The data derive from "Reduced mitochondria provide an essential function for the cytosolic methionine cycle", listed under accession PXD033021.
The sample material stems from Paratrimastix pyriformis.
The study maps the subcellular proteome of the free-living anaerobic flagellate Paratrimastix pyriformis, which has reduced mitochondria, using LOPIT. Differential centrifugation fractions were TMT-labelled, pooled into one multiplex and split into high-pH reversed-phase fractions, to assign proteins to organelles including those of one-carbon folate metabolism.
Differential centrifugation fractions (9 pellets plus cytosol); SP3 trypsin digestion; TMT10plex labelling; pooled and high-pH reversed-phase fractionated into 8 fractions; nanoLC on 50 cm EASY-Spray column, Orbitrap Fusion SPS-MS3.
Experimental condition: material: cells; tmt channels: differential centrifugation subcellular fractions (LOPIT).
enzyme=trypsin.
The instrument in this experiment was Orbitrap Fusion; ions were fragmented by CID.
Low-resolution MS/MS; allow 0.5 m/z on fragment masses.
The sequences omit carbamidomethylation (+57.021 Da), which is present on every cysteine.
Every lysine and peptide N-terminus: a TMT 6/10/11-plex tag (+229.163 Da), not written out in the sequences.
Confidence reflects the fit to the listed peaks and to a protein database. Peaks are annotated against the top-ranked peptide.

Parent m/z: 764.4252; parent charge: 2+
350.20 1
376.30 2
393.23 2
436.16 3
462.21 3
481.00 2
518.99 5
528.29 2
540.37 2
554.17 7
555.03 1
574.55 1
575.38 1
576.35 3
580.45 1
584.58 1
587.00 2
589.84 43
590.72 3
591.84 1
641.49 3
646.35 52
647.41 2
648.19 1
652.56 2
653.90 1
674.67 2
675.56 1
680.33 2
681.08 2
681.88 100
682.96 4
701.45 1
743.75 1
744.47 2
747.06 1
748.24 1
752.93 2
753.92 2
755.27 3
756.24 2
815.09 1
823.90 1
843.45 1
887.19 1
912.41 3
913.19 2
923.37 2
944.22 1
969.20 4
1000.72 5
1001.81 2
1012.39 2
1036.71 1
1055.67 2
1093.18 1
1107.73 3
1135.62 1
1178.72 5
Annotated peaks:
641.49 b3
1107.73 b9
1178.72 b10
Candidates:
1. YFTGPGALAALAF	90%
Modifications: only the fixed ones; Precursor error: +1.5 ppm; Matched intensity: 3%; Measured neutral mass: 1526.836 Da; Order not fixed by the main ion series: Y1-T3, G4-A9, L11-F13